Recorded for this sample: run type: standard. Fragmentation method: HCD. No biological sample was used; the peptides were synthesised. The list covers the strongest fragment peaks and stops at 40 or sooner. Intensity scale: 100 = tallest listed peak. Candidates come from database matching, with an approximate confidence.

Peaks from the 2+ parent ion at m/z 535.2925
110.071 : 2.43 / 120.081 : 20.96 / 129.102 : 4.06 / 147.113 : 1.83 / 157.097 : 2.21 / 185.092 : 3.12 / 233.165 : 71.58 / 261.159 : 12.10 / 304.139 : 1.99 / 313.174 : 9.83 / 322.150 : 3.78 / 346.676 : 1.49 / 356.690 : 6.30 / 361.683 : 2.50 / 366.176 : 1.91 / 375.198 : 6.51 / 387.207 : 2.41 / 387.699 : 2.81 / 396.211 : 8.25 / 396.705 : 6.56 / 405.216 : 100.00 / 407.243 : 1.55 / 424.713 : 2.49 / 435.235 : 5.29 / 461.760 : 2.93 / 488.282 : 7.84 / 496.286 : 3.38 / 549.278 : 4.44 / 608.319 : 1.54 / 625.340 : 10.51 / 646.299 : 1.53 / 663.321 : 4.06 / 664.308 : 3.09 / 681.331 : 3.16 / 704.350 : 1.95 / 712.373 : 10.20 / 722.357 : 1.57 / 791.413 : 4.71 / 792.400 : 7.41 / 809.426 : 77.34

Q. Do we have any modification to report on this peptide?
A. No, nothing to report.

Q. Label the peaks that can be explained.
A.
y1 +K: 147.113
y3 +NN: 375.198
y4 +L: 488.282
y5 +H: 625.340
y5^2: 313.174
y6 +S: 712.373
y6^2: 356.690
y8^2 +IP: 461.760
b2 +FI: 261.159
b7: 809.426
b7^2: 405.216
y1-H2O: 129.102
y5-NH3: 608.319
b7-H2O: 791.413
b7-NH3: 792.400
b7-H2O^2: 396.211
b7-NH3^2: 396.705
a2: 233.165
int. PS-CO: 157.097
int. PS: 185.092
int. PSH-H2O: 304.139
int. PSH: 322.150
int. IPSH: 435.235
int. PSHLN: 549.278
int. PSHLNN: 663.321
immonium H: 110.071
immonium F: 120.081

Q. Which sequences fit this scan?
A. FIPSHLNNK
Confidence: 99%
Alternatives: n/a